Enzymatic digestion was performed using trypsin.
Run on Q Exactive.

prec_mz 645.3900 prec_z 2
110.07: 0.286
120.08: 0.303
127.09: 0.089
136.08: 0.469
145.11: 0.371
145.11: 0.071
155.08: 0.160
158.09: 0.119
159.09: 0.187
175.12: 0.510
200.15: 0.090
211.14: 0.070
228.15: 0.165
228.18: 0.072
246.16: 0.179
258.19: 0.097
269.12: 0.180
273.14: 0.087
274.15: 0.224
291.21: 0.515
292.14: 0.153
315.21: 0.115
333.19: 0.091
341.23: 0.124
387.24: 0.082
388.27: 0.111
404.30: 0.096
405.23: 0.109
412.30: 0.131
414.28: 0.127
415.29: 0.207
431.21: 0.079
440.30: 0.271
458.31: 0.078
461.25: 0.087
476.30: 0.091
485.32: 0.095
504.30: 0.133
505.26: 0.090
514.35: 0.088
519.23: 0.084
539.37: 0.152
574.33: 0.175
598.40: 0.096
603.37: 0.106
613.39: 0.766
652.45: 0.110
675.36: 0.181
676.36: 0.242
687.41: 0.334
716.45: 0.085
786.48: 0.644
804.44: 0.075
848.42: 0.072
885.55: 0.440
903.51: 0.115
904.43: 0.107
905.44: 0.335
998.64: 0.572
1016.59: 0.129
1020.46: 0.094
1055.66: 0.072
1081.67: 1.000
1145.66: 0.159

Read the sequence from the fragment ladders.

Precursor (2+) at m/z 645.3900: neutral mass 1288.765 Da.

y ions, from the C-terminus, starting at water plus a proton (19.018):
y1 175.12: +156.10 = R
y3 333.19: +158.07 = a gap (could be A + S, or G + T, in either order)
y4 461.25: +128.06 = Q
y5 574.33: +113.08 = L/I
y6 687.41: +113.08 = L/I
y7 786.48: +99.07 = V
y8 885.55: +99.07 = V
y9 998.64: +113.09 = L/I
From the final y ion to the full peptide (MH+): 291.13 = M(+15.99) with the terminal +144.10

Starting from a proton (1.007), the b series reads from the N-terminus:
b1 292.14: +291.13 = M(+15.99) with the terminal +144.10
b2 405.23: +113.09 = L/I
b3 504.30: +99.07 = V
b4 603.37: +99.07 = V
b5 716.45: +113.08 = L/I

So far the sequence reads [+144.1021]-M[+15.9949]LVVLLQ<gap 158.07>R, with masses in place of the unread parts. L is written for L/I.

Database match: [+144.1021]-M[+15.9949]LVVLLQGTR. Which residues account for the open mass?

GT accounts for the 158.07 gap (calc. 158.069).
Total: 1288.766 Da calculated, 1288.765 Da from the precursor.

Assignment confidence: very high, 99%
Peak annotations:
* 145.11 = whole tag
* 158.09 = y1-17
* 175.12 = y1
* 292.14 = b1
* 333.19 = y3
* 341.23 = b2-64
* 405.23 = b2
* 440.30 = b3-64
* 461.25 = y4
* 476.30 = a3
* 504.30 = b3
* 539.37 = b4-64
* 574.33 = y5
* 603.37 = b4
* 613.39 = precursor-64^2
* 652.45 = b5-64
* 687.41 = y6
* 716.45 = b5
* 786.48 = y7
* 885.55 = y8
* 998.64 = y9